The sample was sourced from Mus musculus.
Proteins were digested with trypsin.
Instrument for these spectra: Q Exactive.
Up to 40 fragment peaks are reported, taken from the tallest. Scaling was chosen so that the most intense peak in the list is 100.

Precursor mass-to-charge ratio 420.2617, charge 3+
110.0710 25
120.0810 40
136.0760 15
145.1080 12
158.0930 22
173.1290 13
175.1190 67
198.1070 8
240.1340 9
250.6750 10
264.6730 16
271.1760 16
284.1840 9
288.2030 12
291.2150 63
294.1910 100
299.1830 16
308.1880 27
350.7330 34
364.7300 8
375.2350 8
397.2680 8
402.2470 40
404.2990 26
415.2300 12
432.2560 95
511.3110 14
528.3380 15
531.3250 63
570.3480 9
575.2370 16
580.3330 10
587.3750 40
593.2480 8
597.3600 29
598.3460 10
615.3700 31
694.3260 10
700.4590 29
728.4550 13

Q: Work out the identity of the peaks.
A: 145.1080: tag ion; 158.0930: y1-NH3; 175.1190: y1; 264.6730: b3²⁺; 271.1760: y2-NH3; 288.2030: y2; 299.1830: b4-H2O²⁺; 308.1880: b4²⁺; 364.7300: b5²⁺; 375.2350: y3; 397.2680: b2-NH3; 415.2300: y4-NH3; 432.2560: y4; 511.3110: b3-NH3; 528.3380: b3; 531.3250: y5; 587.3750: a4; 597.3600: b4-H2O; 598.3460: b4-NH3; 615.3700: b4; 700.4590: a5; 728.4550: b5

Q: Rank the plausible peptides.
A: [iTRAQ4plex]-RLNSLVGSLR
Confidence: 99%
Runners-up: none close

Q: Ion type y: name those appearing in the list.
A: y1, y2, y3, y4 and y5.

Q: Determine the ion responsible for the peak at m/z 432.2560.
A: m/z 432.2560, ion y4, the last 4 residues (GSLR), charge 1+.

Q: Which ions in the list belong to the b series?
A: b3, b4 and b5.